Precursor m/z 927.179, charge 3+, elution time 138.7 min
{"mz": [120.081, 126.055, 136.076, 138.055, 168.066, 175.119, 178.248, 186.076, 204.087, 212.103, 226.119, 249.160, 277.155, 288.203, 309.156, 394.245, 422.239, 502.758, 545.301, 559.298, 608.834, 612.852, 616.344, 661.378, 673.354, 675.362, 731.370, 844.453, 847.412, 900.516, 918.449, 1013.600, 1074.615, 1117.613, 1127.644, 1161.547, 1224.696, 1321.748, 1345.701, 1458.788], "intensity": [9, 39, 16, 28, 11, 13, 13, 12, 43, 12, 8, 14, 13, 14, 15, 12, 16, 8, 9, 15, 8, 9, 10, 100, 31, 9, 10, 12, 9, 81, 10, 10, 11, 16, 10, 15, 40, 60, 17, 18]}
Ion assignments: -
Top hit: no reliable match
Precursor neutral mass: 2778.515 Da

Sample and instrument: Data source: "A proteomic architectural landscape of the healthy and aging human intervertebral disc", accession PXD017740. Biological source: Homo sapiens. Spatial proteomics of human lumbar intervertebral discs from a young and an aged cadaver, sampling 11 locations (outer and inner annulus fibrosus, nucleus pulposus and transition zone) across three disc levels to build a reference proteome and describe age-related changes. Recorded for this sample: material: intervertebral disc; extract: 4M guanidine hydrochloride extract, tryptic peptides; fraction: high pH reversed-phase fraction 2. Protease used: trypsin. Run on Orbitrap Fusion Lumos, fragmented with HCD.